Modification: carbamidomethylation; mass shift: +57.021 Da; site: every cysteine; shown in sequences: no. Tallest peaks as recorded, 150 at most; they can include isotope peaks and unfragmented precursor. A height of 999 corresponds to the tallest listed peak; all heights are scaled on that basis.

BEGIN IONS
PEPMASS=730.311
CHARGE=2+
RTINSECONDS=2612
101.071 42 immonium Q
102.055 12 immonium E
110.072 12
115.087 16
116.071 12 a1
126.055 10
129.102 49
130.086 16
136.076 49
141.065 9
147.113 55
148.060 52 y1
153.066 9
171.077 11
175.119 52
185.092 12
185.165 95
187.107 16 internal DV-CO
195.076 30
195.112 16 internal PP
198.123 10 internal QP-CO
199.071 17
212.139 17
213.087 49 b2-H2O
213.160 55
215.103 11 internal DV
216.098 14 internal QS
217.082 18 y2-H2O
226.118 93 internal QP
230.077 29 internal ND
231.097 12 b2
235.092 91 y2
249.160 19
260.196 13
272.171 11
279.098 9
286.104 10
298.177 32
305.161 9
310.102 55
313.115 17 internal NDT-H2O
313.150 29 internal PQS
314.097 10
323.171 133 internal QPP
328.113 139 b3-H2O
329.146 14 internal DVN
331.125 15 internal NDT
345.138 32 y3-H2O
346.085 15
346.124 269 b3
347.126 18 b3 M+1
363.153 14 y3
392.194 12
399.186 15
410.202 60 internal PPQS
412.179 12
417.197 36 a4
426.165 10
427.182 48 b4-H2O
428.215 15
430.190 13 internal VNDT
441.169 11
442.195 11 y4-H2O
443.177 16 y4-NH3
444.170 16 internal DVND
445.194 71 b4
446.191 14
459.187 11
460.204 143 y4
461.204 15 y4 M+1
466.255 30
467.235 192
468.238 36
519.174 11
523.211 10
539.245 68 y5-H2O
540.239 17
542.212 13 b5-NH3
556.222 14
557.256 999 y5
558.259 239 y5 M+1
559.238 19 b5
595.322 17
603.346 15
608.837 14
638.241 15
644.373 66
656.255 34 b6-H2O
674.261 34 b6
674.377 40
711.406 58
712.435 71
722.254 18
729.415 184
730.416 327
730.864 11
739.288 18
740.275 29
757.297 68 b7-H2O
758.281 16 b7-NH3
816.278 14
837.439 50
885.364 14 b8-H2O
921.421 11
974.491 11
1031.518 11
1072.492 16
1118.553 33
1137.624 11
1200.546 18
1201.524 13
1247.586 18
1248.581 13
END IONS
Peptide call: (+42.01)-TSDVNDTQPPQSE
Estimated probability: 80%

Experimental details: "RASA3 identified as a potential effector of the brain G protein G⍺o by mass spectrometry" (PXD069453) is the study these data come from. Taxon: Mus musculus. Sample conditions: material: whole brain lysate immunoprecipitate; treatment: anti-Gαo IP, GDP; dose: 100 µM nucleotide; extract: gel plug in-gel tryptic digest. Cleaved with trypsin. Mass spectrometer: Q Exactive Plus.